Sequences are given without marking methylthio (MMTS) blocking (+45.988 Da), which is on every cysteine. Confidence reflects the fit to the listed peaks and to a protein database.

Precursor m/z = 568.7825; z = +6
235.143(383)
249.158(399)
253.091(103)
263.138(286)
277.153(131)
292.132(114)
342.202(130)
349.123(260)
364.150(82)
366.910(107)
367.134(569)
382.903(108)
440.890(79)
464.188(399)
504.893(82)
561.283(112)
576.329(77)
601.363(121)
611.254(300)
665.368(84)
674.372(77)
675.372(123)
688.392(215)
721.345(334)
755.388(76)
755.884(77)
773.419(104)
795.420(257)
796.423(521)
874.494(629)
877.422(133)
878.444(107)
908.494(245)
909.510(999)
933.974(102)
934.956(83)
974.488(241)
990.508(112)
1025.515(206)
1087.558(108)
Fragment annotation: b3 at 367.134, b4 at 464.188, b5 at 611.254, b3-H2O at 349.123, y8 at 1025.515, y14++ at 877.422, y16++ at 990.508, y9-H2O++ at 561.283, y6 at 773.419, b2 at 253.091, y15++ at 933.974, internal FTD at 364.150, y12++ 13C at 755.884, y12++ at 755.388
Possible peptides:
1. HDNPFFTDLNQVLIEDELKNHDKNELNR (90%)
Error: -0.8 ppm
Matched intensity: 30%
Bond coverage: 10 of 27
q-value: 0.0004
Source protein: Arrestin-related trafficking adapter 3 (ALY2, P47029)
Residues whose order the peaks leave open: H1-D2, F6-V12, E15-D16, E17-N20, H21-D22, K23-R28

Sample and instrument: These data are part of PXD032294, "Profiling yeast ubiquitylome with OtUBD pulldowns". Derived from Saccharomyces cerevisiae. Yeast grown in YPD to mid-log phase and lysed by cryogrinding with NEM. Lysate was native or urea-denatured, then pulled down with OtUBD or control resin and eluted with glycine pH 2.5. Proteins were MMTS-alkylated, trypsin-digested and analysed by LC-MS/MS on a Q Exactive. The protease here was trypsin. For these measurements the instrument was Q Exactive.